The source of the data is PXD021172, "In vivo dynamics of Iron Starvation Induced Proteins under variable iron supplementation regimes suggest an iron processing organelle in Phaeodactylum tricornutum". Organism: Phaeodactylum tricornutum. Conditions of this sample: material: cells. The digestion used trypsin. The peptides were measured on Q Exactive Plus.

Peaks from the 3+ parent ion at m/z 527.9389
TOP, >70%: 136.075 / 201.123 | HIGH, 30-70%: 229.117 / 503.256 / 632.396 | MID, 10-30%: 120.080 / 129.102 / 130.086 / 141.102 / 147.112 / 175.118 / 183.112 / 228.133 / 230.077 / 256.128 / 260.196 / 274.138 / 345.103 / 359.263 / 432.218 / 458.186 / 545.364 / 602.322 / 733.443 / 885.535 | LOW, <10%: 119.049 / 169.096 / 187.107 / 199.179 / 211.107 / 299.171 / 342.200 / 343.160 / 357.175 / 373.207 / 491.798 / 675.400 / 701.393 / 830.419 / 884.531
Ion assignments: 147.112 -> y1; 260.196 -> y2; 359.263 -> y3; 545.364 -> y5; 632.396 -> y6; 733.443 -> y7; 229.117 -> b2; 342.200 -> b3; 129.102 -> y1-H2O; 130.086 -> y1-NH3; 211.107 -> b2-H2O; 201.123 -> a2; 169.096 -> int SV-H2O; 187.107 -> int SV; 228.133 -> int LN; 230.077 -> int ND; 256.128 -> int SSV-H2O; 274.138 -> int SSV; 343.160 -> int LND; 345.103 -> int NDD; 373.207 -> int SSVV; 458.186 -> int LNDD; 136.075 -> imm Y
Top candidate: DLLNDDYTSSVVLK (confidence 0.99)
Modifications: none; Elemental formula: C69H112N16O26; Precursor mass error: +0.9 ppm; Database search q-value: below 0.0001; From protein: Uncharacterized protein (PHATRDRAFT_50236, B7GDE6); Protein positions: 14-27; Measured neutral mass: 1580.795 Da
Probably mixed in: ILNALEVEVVAGAER, charge 3, m/z 528.30; its peaks: 175.118 -> y1; 432.218 -> y4; 503.256 -> y5; 602.322 -> y6; 701.393 -> y7